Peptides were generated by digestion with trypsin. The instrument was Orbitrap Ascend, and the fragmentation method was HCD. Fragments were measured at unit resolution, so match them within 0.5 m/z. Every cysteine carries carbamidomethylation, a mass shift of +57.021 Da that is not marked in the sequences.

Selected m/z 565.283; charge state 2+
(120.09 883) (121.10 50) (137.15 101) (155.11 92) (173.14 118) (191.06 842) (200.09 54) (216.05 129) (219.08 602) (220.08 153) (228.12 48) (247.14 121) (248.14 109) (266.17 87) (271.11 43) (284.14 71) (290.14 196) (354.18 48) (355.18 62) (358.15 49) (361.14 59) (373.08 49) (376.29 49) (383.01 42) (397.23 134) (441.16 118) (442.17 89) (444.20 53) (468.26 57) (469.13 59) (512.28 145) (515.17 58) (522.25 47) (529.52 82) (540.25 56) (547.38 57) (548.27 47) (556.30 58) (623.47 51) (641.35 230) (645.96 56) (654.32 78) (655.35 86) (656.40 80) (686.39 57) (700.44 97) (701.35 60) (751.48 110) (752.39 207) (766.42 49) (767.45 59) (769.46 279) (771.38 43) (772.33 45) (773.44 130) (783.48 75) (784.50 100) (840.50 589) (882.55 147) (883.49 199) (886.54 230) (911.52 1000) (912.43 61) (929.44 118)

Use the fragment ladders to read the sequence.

Neutral mass 1128.551 Da (precursor m/z 565.283, 2+).

For the y series, read from the C-terminus and start from water plus a proton (19.018):
y? 155.11: +136.09 = residues left unassigned
y? 284.14: +129.03 = E
y? 397.23: +113.09 = L/I
y? 512.28: +115.05 = D
y? 641.35: +129.07 = E
y? 769.46: +128.11 = K/Q
y? 840.50: +71.04 = A
y? 911.52: +71.02 = A
Gap from the last y ion to MH+: 218.04 = a gap, perhaps A + F, or A + M(+15.99), or M + S

With a proton (1.007) as the starting point, the b ladder from the N-terminus reads:
b2 219.08: +218.07 = a gap, perhaps A + F, or A + M(+15.99), or M + S
b3 290.14: +71.06 = A
b4 361.14: +71.00 = A

Together the steps give [218.07 Da]AA(K/Q)EDLE[136.09 Da], with each open stretch written as its mass. Read L as L or I.

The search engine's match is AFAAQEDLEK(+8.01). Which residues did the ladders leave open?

- AF: calculated 218.106, observed 218.07
- K(+8.01): calculated 136.109, observed 136.09
Its calculated mass is 1128.554 Da, and the precursor gives 1128.551.

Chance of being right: 99%
Fragment matches:
- immonium F, 120.09
- y_1-H2O, 137.15
- y_1, 155.11
- a_2, 191.06
- b_2, 219.08
- y_2-H2O, 266.17
- y_2, 284.14
- b_3, 290.14
- b_4, 361.14
- y_3, 397.23
- y_4, 512.28
- parent-H2O++, 556.30
- y_5, 641.35
- y_6-H2O, 751.48
- y_6-NH3, 752.39
- y_6, 769.46
- y_7, 840.50
- y_8, 911.52
- y_8 13C, 912.43